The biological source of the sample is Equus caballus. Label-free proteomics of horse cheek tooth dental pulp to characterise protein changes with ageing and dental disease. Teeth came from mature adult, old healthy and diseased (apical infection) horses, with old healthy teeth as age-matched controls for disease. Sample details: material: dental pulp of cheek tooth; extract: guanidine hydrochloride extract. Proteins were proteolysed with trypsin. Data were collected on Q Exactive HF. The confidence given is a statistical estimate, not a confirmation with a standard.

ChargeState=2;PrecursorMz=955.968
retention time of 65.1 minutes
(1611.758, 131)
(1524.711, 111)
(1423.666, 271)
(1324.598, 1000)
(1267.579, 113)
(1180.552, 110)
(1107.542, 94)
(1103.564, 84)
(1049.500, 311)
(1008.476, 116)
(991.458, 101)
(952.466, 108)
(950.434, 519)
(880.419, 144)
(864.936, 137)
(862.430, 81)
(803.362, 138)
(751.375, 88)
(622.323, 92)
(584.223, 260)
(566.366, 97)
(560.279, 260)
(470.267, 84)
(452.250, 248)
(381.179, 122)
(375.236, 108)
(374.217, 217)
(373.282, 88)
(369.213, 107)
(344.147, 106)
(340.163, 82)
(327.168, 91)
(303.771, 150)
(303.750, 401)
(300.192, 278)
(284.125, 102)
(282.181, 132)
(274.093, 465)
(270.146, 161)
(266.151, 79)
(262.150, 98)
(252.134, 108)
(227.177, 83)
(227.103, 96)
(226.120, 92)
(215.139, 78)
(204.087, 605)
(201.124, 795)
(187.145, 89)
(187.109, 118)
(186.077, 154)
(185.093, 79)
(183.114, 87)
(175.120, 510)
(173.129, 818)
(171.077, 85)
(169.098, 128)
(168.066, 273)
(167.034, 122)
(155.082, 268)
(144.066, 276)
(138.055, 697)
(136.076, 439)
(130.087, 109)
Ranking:
- SLVSTVGSMVFNEGEAQR: 99%
PTMs: none | Theoretical neutral mass: 1909.9204 Da | Intensity explained: 46% | Backbone bonds with an ion: 13 of 17 | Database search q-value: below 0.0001 | From protein: Ribosome-binding protein 1 (RRBP1, F7D6P8) | Location: 673-690 | Protein's organism: Equus caballus | Order not shown by the fragments: S1-L2, N12-E13, G14-E15, A16-Q17
Interpreted peaks:
- internal VS-H2O, 169.098
- a2, 173.129
- y1, 175.120
- b2-H2O, 183.114
- internal VS, 187.109
- b2, 201.124
- b3-H2O, 282.181
- b3, 300.192
- b4-H2O, 369.213
- y3, 374.217
- b5-H2O, 470.267
- y5, 560.279
- y7, 803.362
- b9, 862.430
- y8, 950.434
- y9, 1049.500
- y10, 1180.552
- y11, 1267.579
- y12, 1324.598
- y13, 1423.666
- y14, 1524.711
- y15, 1611.758